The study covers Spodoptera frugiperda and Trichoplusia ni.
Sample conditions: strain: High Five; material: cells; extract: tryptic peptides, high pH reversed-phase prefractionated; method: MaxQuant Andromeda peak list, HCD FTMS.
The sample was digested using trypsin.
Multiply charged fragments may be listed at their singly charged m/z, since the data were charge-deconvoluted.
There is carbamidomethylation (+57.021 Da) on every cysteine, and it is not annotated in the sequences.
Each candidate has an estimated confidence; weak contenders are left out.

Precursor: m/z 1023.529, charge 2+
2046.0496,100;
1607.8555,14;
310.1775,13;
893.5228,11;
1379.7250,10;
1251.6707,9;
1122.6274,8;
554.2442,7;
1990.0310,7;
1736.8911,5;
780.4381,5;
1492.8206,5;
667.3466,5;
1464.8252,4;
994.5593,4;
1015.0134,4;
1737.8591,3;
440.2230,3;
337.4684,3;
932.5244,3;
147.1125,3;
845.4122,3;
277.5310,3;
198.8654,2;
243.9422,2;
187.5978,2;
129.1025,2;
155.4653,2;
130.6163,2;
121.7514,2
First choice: RPGEQVILTQEQIDEYK
Reliability: 99%
Mods: none
Formula: C89H144N24O31
Calculated mass: 2045.0429 Da
Intensity explained: 87%
Backbone bonds with an ion: 12 of 16
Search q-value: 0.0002
Precursor neutral mass: 2045.043 Da
Residues the ladder does not order: R1-E4, Q5-V6
Fragment annotation:
129.1025	y1-18
147.1125	y1
310.1775	y2
440.2230	b4
554.2442	y4
667.3466	b6
780.4381	b7
893.5228	b8
994.5593	b9
1015.0134	prec-17^2
1122.6274	b10
1251.6707	b11
1379.7250	b12
1464.8252	a13
1492.8206	b13
1607.8555	b14
1736.8911	b15
2046.0496	prec